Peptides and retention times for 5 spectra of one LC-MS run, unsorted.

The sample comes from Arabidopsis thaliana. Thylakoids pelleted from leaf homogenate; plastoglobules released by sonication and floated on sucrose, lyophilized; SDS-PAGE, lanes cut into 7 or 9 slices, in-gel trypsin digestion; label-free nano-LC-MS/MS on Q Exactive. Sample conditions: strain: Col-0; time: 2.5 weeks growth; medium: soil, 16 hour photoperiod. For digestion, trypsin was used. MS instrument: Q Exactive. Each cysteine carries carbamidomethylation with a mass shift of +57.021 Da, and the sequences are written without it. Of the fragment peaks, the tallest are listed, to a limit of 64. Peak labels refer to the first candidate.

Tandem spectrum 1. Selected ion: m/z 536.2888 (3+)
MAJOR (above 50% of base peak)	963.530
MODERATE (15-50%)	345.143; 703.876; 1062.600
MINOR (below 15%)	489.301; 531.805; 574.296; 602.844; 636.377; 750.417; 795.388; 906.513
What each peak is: 489.30 y4, 636.38 y5, 750.42 y6, 906.51 y8, 963.53 y9, 1062.60 y10, 531.81 y10^2, 602.84 y12^2, 703.88 y14^2, 345.14 SDAA internal
Plausible peptides: {"SISDAAVGGVNFVKDK": "99%"}
Retention time: 31.2 min

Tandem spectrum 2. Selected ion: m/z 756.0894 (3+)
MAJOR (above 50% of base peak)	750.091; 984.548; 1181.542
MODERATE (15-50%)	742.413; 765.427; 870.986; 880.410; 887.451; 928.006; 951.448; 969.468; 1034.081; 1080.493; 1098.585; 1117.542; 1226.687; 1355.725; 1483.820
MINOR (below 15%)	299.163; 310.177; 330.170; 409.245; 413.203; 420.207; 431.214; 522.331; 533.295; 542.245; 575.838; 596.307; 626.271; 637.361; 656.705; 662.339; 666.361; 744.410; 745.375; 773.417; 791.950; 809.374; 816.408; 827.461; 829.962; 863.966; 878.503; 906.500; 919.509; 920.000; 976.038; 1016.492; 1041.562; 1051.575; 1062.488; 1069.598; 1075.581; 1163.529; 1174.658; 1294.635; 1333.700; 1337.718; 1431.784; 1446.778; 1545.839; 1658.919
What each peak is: 310.18 y2, 409.25 y3, 522.33 y4, 637.36 y5, 878.50 y7, 1041.56 y8, 1098.59 y9, 1226.69 y10, 1355.73 y11, 1483.82 y12, 742.41 y12^2, 791.95 y13^2, 827.46 y14^2, 870.99 y15^2, 928.01 y16^2, 984.55 y17^2, 656.71 y17^3, 1034.08 y18^2, 1069.60 y19^2, 1337.72 y11-H2O, 976.04 y17-NH3^2, 596.31 b6-NH3, 666.36 b7-H2O, 575.84 b11-H2O^2, 863.97 b16-H2O^2, 1051.58 b19-H2O^2, 750.09 precursor-H2O^3
Plausible peptides: {"QAVLNSAVKEKGYLQDLVYK": "99%"}
Retention time: 33.3 min

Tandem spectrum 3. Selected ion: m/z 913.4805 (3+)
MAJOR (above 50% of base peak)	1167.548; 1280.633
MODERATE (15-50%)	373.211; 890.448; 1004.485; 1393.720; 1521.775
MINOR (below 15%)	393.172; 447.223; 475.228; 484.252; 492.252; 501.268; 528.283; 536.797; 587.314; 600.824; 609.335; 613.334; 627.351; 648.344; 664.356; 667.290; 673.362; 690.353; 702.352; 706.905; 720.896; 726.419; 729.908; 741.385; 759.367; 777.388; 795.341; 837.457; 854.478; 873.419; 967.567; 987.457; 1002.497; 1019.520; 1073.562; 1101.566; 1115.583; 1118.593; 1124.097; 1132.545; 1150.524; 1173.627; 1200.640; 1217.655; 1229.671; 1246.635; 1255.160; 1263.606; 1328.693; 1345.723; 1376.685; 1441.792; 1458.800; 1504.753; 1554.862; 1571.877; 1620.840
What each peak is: 373.21 y3, 501.27 y4, 648.34 y5, 890.45 y7, 1004.49 y8, 1167.55 y9, 1280.63 y10, 1393.72 y11, 1521.78 y12, 1620.84 y13, 1124.10 y19^2, 1173.63 y20^2, 1255.16 y21^2, 393.17 b3, 492.25 b4, 1019.52 b9, 1118.59 b10, 1217.66 b11, 609.34 b11^2, 1345.72 b12, 673.36 b12^2, 1458.80 b13, 729.91 b13^2, 1571.88 b14, 759.37 y6-NH3, 873.42 y7-NH3, 987.46 y8-NH3, 1150.52 y9-NH3, 1263.61 y10-NH3, 1376.69 y11-NH3, 1504.75 y12-NH3, 1115.58 y19-NH3^2, 1246.64 y21-NH3^2, 475.23 b4-NH3, 587.31 b5-H2O, 702.35 b6-H2O, 1002.50 b9-NH3, 1101.57 b10-NH3, 1200.64 b11-NH3, 600.82 b11-NH3^2, 1328.69 b12-NH3, 664.36 b12-H2O^2, 1441.79 b13-NH3, 720.90 b13-H2O^2, 1554.86 b14-NH3
Plausible peptides: {"QTYVLDKNGVVQLIYNNQFQPEK": "99%"}
Retention time: 37.8 min

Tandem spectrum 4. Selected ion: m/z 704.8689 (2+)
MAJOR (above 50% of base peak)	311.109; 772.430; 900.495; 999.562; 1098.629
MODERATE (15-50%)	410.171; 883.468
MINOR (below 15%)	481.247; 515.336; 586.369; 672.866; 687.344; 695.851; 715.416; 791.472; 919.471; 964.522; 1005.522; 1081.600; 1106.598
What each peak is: 515.34 y5, 586.37 y6, 715.42 y7, 772.43 y8, 900.50 y9, 999.56 y10, 1098.63 y11, 311.11 b2, 410.17 b3, 883.47 y9-NH3, 1081.60 y11-NH3, 672.87 precursor-CH4SO^2, 695.85 precursor-H2O^2
Plausible peptides: {"YM(ox)VVQGEAGAVIR": "99%"}
Retention time: 29.8 min

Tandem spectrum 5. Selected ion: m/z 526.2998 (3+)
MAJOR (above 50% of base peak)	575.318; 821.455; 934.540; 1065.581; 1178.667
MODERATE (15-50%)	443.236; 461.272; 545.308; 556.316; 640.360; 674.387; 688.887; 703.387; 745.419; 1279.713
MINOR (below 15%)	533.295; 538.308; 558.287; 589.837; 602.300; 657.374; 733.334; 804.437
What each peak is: 461.27 y4, 575.32 y5, 674.39 y6, 821.46 y7, 934.54 y8, 1065.58 y9, 533.30 y9^2, 1178.67 y10, 589.84 y10^2, 1279.71 y11, 640.36 y11^2, 688.89 y12^2, 558.29 y5-NH3, 804.44 y7-NH3, 443.24 PTIM internal, 556.32 PTIMI internal, 703.39 PTIMIF internal
Plausible peptides: {"SIPTIMIFVNGEKK": "99%"}
Retention time: 36.5 min